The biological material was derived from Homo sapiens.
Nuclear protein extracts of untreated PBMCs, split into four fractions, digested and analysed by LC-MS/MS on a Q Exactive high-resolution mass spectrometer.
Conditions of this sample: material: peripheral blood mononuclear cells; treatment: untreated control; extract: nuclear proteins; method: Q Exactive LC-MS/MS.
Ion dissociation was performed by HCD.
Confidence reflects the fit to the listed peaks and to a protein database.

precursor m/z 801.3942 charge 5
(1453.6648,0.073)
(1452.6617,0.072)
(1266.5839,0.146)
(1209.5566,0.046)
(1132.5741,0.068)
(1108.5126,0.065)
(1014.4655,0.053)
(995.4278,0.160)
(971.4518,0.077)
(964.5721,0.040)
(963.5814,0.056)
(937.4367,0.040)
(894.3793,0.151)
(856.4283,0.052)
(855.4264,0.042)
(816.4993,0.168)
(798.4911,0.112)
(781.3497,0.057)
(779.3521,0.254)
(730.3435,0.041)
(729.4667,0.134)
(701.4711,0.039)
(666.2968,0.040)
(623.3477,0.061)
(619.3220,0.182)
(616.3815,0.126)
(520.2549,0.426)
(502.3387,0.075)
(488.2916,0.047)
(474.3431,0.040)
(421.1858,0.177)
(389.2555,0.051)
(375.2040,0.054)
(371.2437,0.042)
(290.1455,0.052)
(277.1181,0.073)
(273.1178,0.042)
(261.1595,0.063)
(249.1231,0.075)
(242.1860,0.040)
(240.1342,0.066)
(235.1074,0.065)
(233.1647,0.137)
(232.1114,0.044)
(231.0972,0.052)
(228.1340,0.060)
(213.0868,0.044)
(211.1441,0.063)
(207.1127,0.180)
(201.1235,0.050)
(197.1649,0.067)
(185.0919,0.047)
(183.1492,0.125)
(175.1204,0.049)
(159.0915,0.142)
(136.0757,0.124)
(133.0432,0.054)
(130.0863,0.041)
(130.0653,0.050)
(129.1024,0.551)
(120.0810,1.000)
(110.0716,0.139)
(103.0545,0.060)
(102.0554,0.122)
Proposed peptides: {"KLFIGGLSFETTDDSLREHFEKWGTLTDC(cam)VVMRD": "99%"}
Error: +1.4 ppm
Intensity explained: 72%
Source protein: Heterogeneous nuclear ribonucleoprotein A3 (HNRNPA3, P51991)
Species: Homo sapiens
Annotation:
290.1455	y2
421.1858	y3
520.2549	y4
619.3220	y5
779.3521	y6
894.3793	y7
995.4278	y8
1108.5126	y9
1209.5566	y10
1266.5839	y11
1452.6617	y12
937.4367	y23 3+
242.1860	b2
389.2555	b3
502.3387	b4
616.3815	b6
729.4667	b7
816.4993	b8
273.1178	y2-NH3
371.2437	b3-H2O
798.4911	b8-H2O
474.3431	a4
701.4711	a7
201.1235	int(LS)
207.1127	int(SF-CO)
213.0868	int(ET-H2O)
228.1340	int(IGG)
231.0972	int(ET)
233.1647	int(LF-CO)
235.1074	int(SF)
249.1231	int(FE-CO)
261.1595	int(LF)
277.1181	int(FE)
375.2040	int(FIGG)
102.0554	imm(E)
110.0716	imm(H)
120.0810	imm(F)
133.0432	imm(C(cam))
159.0915	imm(W)
1453.6648	y12 isotope